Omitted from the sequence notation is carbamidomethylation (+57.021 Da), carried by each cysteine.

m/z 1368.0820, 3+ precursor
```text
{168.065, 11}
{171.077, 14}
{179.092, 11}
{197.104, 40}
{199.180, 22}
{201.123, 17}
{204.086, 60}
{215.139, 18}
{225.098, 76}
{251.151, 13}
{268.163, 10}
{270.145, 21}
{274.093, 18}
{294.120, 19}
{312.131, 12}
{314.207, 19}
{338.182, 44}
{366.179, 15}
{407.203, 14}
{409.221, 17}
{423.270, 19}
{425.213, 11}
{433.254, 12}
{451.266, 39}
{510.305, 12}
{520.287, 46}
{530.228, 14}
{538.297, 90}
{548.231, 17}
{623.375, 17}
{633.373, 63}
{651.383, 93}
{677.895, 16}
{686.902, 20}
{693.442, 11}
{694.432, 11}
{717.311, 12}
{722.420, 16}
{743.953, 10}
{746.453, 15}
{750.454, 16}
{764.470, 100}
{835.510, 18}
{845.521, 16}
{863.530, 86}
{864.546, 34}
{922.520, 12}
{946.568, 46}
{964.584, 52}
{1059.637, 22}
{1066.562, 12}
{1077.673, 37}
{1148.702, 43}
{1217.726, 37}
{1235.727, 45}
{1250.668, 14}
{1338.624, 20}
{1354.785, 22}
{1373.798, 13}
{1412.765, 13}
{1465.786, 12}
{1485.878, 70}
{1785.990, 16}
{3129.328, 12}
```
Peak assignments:
b3 +LLS 314.207
b4 +H 451.266
b5 +S 538.297
b6 +L 651.383
b7 +L 764.470
b8 +V 863.530
b9 +T 964.584
b10 +L 1077.673
b11 +A 1148.702
b12 +S 1235.727
b13^2 +H 686.902
b14 +L 1485.878
b4-H2O 433.254
b6-H2O 633.373
b7-H2O 746.453
b8-H2O 845.521
b8-H2O^2 423.270
b9-H2O 946.568
b12-H2O 1217.726
b13-H2O 1354.785
b13-H2O^2 677.895
a2 199.180
a5 510.305
internal SH-CO 197.104
internal LS 201.123
internal TL 215.139
internal SH 225.098
internal HL 251.151
internal TPA 270.145
internal SHS-H2O 294.120
internal SHS 312.131
internal LSH 338.182
internal LASH 409.221
internal LSHS 425.213
internal PSDFT 548.231
Candidates, best first: {"LLSHSLLVTLASHLPSDFTPAVHASLDKFLANVSTVLTS": 0.90}
Modified residues: none; Monoisotopic mass: 4101.2150 Da; Error: +2.2 ppm; From protein: Hemoglobin subunit alpha (HBA, P01966); Protein's organism: Bos taurus; Cleavage: one end was not made by the enzyme

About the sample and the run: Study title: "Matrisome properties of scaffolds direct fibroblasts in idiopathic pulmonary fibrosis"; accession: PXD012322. Species sampled: Homo sapiens. Conditions of this sample: clinical group: healthy. The digest was prepared with trypsin. The measurements used Q Exactive as the mass spectrometer and HCD for fragmentation.